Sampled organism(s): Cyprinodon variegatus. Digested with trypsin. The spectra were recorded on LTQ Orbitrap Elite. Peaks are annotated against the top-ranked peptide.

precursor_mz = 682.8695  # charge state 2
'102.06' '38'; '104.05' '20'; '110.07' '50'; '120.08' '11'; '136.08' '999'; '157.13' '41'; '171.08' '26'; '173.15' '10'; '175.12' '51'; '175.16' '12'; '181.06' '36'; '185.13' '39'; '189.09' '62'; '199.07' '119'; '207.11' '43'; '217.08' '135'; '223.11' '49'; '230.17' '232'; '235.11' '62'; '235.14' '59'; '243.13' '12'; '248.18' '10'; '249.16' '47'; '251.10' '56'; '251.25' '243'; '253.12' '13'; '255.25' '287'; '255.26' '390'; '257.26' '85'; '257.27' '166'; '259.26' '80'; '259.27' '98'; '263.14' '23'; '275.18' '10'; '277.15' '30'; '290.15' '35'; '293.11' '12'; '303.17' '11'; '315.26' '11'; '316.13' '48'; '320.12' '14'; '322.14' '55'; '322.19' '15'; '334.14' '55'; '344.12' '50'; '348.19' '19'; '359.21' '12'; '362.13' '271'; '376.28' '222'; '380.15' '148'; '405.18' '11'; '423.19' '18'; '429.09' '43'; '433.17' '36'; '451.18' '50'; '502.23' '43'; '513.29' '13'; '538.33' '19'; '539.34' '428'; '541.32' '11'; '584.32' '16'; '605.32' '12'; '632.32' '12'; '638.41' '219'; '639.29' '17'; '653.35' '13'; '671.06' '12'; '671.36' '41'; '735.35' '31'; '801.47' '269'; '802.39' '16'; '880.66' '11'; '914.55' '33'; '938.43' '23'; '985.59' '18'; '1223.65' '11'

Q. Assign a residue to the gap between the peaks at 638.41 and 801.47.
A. Gap 163.06: tyrosine (Y), residue mass 163.06.

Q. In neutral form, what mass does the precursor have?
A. 1363.724 Da, from (m/z − 1.00728) × 2.

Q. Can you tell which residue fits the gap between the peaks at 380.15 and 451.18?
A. The observed gap, 71.03, agrees with the residue mass of alanine (A), 71.04.

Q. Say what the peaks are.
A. 376.28 y1+; 539.34 y2+; 638.41 y3+; 801.47 y4+; 914.55 y5+; 985.59 y6+; 217.08 b2+; 380.15 b3+; 451.18 b4+; 199.07 b2-H2O+; 362.13 b3-H2O+; 433.17 b4-H2O+; 102.06 a1+; 189.09 a2+; 423.19 a4+; 157.13 AI-CO internal; 185.13 AI internal; 207.11 YA-CO internal; 223.11 SY-CO internal; 235.11 YA internal; 235.14 YV-CO internal; 249.16 IY-CO internal; 251.10 SY internal; 263.14 YV internal; 277.15 IY internal; 322.14 SYA internal; 348.19 YAI internal; 136.08 immonium Y; 230.17 tag ion

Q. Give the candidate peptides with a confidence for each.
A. ESYAIYVYK(tmt)
Probability correct: 99%

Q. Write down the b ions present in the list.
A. b2, b3 and b4.

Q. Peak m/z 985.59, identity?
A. m/z 985.59 is due to y6+, that is, the last 6 residues (AIYVYK), charge 1+.

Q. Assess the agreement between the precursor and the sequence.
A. That is an error of +1.3 ppm, since the calculated m/z is 682.8686.

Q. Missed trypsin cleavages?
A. No site was missed.